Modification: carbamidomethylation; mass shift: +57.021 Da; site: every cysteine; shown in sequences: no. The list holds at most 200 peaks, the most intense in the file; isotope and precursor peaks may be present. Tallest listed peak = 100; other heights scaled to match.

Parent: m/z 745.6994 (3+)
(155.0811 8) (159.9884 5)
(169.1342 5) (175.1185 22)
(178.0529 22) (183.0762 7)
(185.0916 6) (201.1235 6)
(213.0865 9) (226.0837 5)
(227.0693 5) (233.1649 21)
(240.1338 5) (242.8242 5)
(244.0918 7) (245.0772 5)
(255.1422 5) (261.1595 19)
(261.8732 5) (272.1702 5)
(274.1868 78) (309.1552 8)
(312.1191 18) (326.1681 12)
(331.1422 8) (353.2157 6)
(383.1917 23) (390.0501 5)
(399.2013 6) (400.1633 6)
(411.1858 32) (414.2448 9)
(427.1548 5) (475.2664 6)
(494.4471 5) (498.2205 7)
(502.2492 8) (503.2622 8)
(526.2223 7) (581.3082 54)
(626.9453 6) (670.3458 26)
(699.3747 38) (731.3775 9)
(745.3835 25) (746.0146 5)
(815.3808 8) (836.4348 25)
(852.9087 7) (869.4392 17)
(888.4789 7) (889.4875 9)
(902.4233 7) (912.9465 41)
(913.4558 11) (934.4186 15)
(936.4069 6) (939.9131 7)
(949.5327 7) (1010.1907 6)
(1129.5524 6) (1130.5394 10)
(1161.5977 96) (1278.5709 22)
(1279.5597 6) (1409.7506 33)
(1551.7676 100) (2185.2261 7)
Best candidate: [Gln->pyro-Glu]-QAEVSSVPDHLTSCVRPDVR (0.90)
Modifications: cyclisation to pyroglutamate on the N-terminus
Monoisotopic mass: 2234.0750 Da
Mass error: +0.6 ppm
Cleavages seen: 8 of 19
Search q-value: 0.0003
Precursor neutral mass: 2234.076 Da
Stretches of unproven order: Q1-A2, S6-V7, P8-D9, H10-D18
Peaks accounted for: 1551.7676 = y13; 274.1868 = y2; 912.9465 = y16 2+; 411.1858 = b4; 670.3458 = y11 2+; 383.1917 = a4; 175.1185 = y1; 312.1191 = b3; 869.4392 = y15 2+; 913.4558 = y16 2+ 13C; 155.0811 = a2; 498.2205 = b5; 183.0762 = b2

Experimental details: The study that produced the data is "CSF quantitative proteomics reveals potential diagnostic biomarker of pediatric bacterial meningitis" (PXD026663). This one is from Homo sapiens. Conditions of this sample: material: cerebrospinal fluid. Proteins were proteolysed with trypsin. The instrument used was Q Exactive. Peaks come from MaxQuant's processed lists, in which most multiply charged fragments are given as 1+.